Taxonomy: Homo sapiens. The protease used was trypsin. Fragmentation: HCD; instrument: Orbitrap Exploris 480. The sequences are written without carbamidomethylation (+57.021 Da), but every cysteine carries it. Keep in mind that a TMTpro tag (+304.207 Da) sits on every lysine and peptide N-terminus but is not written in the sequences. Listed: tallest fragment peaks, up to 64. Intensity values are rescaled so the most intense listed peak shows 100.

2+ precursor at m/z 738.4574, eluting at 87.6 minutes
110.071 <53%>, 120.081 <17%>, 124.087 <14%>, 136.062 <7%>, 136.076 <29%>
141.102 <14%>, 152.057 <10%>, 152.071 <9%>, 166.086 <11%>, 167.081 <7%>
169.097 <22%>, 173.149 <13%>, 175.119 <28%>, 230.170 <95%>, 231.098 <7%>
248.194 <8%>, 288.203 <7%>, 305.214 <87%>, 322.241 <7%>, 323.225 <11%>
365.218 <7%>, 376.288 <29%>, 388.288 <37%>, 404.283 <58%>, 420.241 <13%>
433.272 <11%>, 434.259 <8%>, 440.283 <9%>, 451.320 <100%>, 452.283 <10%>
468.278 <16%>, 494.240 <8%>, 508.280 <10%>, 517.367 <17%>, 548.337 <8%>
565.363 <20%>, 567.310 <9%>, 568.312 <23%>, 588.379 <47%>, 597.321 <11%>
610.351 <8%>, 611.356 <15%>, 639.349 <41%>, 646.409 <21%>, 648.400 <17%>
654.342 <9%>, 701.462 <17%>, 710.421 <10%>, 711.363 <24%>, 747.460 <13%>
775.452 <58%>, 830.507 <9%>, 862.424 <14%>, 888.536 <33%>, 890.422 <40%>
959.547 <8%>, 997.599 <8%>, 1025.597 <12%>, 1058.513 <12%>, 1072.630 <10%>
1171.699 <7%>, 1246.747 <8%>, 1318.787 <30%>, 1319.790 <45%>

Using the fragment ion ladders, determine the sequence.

Precursor at m/z 738.4574 and 2+, hence neutral mass 1474.900 Da.

y ions, from the C-terminus, starting at water plus a proton (19.018):
y1 451.320: +432.302 = K(+304.21)
y2 588.379: +137.059 = H
y3 701.462: +113.083 = L/I
y4 830.507: +129.045 = E
y5 959.547: +129.040 = E
y6 1072.630: +113.083 = L/I
The last y ion falls 403.28 short of MH+, which corresponds to V with the terminal +304.21

Reading the b ions from the N-terminus, with a proton (1.007) as the start:
b1 404.283: +403.276 = V with the terminal +304.21
b2 517.367: +113.084 = L/I
b3 646.409: +129.042 = E
b4 775.452: +129.043 = E
b5 888.536: +113.084 = L/I
b6 1025.597: +137.061 = H
From the last b ion to the whole peptide (MH+, less water): 432.30 = K(+304.21)

Sequence matched: VLEELHK (theoretical mass 1474.900 Da). Telling L from I takes more than these masses.

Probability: 99%
Fragment assignments: y1 at 451.320; y2 at 588.379; y3 at 701.462; y4 at 830.507; y5 at 959.547; y6 at 1072.630; b1 at 404.283; b2 at 517.367; b3 at 646.409; b4 at 775.452; b5 at 888.536; b6 at 1025.597; a1 at 376.288; a4 at 747.460; a6 at 997.599; Imm-H at 110.071; tag ion at 305.214